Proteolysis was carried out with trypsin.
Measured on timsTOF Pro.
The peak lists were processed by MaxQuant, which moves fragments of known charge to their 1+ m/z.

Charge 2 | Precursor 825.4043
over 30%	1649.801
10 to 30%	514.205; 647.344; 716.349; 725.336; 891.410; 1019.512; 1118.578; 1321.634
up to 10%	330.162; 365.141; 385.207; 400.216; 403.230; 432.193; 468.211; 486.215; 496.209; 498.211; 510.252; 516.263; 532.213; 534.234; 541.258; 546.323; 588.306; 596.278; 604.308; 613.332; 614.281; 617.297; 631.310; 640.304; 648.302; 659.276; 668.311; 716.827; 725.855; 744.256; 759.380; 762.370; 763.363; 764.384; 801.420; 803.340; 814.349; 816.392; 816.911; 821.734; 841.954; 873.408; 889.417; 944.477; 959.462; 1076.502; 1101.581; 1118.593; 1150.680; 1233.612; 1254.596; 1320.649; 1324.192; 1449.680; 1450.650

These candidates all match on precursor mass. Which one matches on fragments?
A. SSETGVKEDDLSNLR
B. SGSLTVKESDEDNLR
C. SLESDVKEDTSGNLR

C, sequence SLESDVKEDTSGNLR. The b and y ions that match come to 0 for A, 0 for B and 14 for C.

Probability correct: 99%
Interpreted peaks:
ion	m/z
b3	330.16
y9++	510.25
b5-H2O	514.21
b5	532.21
b11++	596.28
y11++	617.30
y6	647.34
y13-H2O++	716.35
y13-NH3++	716.83
y13++	725.34
b7	759.38
y7	762.37
precursor-H2O++	816.39
y8-H2O	873.41
y8	891.41
y9	1019.51
y10	1118.58
y11	1233.61
y12	1320.65
y13	1449.68